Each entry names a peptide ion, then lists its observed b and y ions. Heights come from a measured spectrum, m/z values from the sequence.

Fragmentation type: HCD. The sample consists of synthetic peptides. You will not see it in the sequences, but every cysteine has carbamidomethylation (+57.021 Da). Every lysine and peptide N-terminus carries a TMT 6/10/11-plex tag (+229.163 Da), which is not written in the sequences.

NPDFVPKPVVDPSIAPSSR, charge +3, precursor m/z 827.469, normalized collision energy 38
175.119 0.060 (y1)
344.213 0.360 (b1)
441.266 0.020 (b2)
446.236 0.060 (y4)
517.273 0.040 (y5)
556.293 0.240 (b3)
628.874 0.220 (b7++)
630.357 0.010 (y6)
703.361 0.160 (b4)
717.389 0.010 (y7)
726.934 0.070 (b9++)
776.469 0.040 (b10++)
791.462 0.010 (y13++)
802.430 0.160 (b5)
814.442 1.000 (y8)
833.982 0.320 (b11++)
839.988 0.150 (y14++)
889.522 0.010 (y15++)
926.024 0.020 (b13++)
929.469 0.020 (y9)
963.057 0.020 (y16++)
982.567 0.010 (b14++)
1018.085 0.010 (b15++)
1028.537 0.020 (y10)
1069.096 0.030 (y18++)
1224.658 0.080 (y12)

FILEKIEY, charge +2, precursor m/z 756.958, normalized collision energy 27
377.239 0.250 (b1)
490.323 0.190 (b2)
545.357 0.170 (b5++)
601.899 0.560 (b6++)
603.407 0.120 (b3)
666.421 1.000 (b7++)
732.449 0.130 (b4)
781.466 0.140 (y4)
910.508 0.090 (y5)
1023.592 0.140 (y6)
1136.676 0.130 (y7)

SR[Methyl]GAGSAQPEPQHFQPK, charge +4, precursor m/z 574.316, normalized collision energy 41
237.168 0.020 (y2++)
317.202 0.030 (b1)
376.276 0.210 (y1)
380.219 0.050 (b6++)
415.738 0.170 (b7++)
443.261 0.080 (y5++)
473.328 0.940 (y2)
479.767 1.000 (b8++)
507.290 0.020 (y6++)
516.269 0.030 (b13+++)
528.293 0.060 (b9++)
555.817 0.040 (y7++)
592.815 0.790 (b10++)
601.387 0.100 (y3)
641.341 0.070 (b11++)
705.370 0.200 (b12++)
748.456 0.170 (y4)
759.431 0.020 (b6)
830.468 0.060 (b7)
885.514 0.040 (y5)
958.527 0.220 (b8)
1184.622 0.070 (b10)

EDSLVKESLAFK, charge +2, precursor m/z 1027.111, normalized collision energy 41
359.213 0.240 (b1)
376.276 1.000 (y1)
474.240 0.820 (b2)
523.344 0.500 (y2)
561.272 0.580 (b3)
594.381 0.340 (y3)
630.366 0.100 (b7++)
640.903 0.110 (y7++)
673.882 0.130 (b8++)
674.356 0.670 (b4)
690.437 0.090 (y8++)
707.465 0.130 (y4)
765.943 0.070 (b10++)
773.424 0.480 (b5)
790.495 0.230 (y10++)
794.497 0.370 (y5)
848.008 0.050 (y11++)
923.540 0.260 (y6)
1130.682 0.310 (b6)
1259.725 0.320 (b7)
1280.798 0.200 (y7)
1346.757 0.200 (b8)
1379.866 0.110 (y8)
1459.841 0.100 (b9)
1530.878 0.120 (b10)
1579.982 0.060 (y10)

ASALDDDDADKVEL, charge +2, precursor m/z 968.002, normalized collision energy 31
301.207 0.510 (b1)
388.239 0.280 (b2)
459.276 0.420 (b3)
572.361 0.330 (b4)
687.387 0.670 (b5)
717.471 1.000 (y4)
774.386 0.080 (y12++)
788.399 0.510 (b11++)
802.414 0.410 (b6)
832.498 0.090 (y5)
837.933 0.520 (b12++)
902.454 0.640 (b13++)
903.535 0.480 (y6)
917.441 0.320 (b7)
1018.562 0.260 (y7)
1032.468 0.420 (b8)
1103.505 0.090 (b9)
1133.589 0.280 (y8)
1218.532 0.580 (b10)
1248.616 0.270 (y9)
1363.643 0.120 (y10)
1547.764 0.060 (y12)
1634.796 0.080 (y13)